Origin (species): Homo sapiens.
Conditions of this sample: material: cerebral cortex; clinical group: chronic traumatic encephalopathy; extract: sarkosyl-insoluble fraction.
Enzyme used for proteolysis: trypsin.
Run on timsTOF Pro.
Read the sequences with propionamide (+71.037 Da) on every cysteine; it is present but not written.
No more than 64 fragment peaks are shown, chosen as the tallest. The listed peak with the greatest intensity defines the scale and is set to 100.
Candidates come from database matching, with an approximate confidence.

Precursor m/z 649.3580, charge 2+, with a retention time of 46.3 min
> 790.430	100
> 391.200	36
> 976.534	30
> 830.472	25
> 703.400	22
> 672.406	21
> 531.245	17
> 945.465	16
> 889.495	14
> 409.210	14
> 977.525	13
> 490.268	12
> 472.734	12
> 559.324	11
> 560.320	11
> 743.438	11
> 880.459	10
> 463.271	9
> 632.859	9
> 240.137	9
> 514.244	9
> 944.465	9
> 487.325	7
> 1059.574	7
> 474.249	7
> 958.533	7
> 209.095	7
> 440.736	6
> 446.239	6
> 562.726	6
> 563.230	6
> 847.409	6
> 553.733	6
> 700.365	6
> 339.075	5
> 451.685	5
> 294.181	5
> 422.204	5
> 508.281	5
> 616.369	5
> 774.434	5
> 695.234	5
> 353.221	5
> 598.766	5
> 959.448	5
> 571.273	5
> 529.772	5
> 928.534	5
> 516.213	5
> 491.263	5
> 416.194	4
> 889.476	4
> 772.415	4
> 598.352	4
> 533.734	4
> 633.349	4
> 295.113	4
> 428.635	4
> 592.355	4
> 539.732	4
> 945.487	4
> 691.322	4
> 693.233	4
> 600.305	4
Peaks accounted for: b2 (209.095), a3 (294.181), b4-H2O (391.200), b4 (409.210), y4 (487.325), b5-H2O (490.268), b5 (508.281), y5-H2O (598.352), y5 (616.369), y6 (703.400), y7-H2O (772.415), y7 (790.430), y8 (889.495), y9-H2O (958.533), y9 (976.534)
Match: (-18.01)-EPISVSSEQVLK
Conf.: likely
Competing matches: none
Precursor neutral mass: 1296.701 Da